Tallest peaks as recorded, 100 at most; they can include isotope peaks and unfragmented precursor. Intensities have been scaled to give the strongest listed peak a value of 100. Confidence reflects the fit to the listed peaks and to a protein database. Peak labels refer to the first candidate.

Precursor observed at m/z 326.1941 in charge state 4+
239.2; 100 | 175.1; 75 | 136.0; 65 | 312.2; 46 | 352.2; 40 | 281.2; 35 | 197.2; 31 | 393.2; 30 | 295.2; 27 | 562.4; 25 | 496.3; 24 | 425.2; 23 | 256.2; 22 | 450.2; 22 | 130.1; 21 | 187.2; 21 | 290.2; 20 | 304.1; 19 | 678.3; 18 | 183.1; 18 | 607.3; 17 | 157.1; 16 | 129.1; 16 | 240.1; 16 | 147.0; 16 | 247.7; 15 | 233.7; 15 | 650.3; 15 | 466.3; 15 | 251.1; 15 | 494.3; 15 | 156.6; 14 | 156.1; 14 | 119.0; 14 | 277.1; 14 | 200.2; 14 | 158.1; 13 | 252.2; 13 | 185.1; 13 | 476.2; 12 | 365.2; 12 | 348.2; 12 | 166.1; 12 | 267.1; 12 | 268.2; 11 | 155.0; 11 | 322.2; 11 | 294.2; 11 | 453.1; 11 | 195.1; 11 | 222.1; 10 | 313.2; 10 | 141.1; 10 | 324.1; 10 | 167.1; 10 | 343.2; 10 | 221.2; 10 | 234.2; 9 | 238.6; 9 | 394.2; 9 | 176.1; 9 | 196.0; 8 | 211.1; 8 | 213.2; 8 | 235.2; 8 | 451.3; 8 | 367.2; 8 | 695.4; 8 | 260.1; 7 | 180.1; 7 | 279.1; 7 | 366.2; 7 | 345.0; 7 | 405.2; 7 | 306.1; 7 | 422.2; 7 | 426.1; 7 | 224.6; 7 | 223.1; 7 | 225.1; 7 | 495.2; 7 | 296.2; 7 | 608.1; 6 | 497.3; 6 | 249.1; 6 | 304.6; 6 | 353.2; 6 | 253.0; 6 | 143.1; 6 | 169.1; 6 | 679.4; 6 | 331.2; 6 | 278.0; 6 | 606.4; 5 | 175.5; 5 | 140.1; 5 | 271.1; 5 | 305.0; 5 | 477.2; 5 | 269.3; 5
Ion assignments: 175.1 [y(1)], 312.2 [y(2)], 425.2 [y(3)], 496.3 [y(4)], 695.4 [y(6)], 348.2 [y(6)^2], 256.2 [b(2)], 393.2 [b(3)], 197.2 [b(3)^2], 494.3 [b(4)], 247.7 [b(4)^2], 607.3 [b(5)], 294.2 [y(2)-H2O], 239.2 [b(2)-NH3], 476.2 [b(4)-H2O], 365.2 [a(3)], 157.1 [y(1)-H2O or y(2)^2], 678.3 [b(6) or y(6)-NH3], 394.2 [b(3) iso1], 426.1 [y(3) iso1], 477.2 [b(4)-H2O iso1], 495.2 [b(4) iso1], 497.3 [y(4) iso1]
Assignment: VRHTLAQALHR
Certainty: 99%
PTMs: none
Chemical formula: C56H96N22O14
Theoretical neutral mass: 1300.7476 Da
Bonds covered: 8 of 10
Protein's organism: Escherichia coli
Measured neutral mass: 1300.747 Da
Order not shown by the fragments: V1-R2, A6-Q7

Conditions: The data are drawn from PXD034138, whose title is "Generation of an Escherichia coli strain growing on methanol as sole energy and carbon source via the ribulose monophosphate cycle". The sample material stems from Escherichia coli. Experimental condition: material: cells. Proteins were subjected to digestion with trypsin. The data come from Orbitrap Fusion Lumos. The fragment scans are low resolution (about ±0.5 m/z).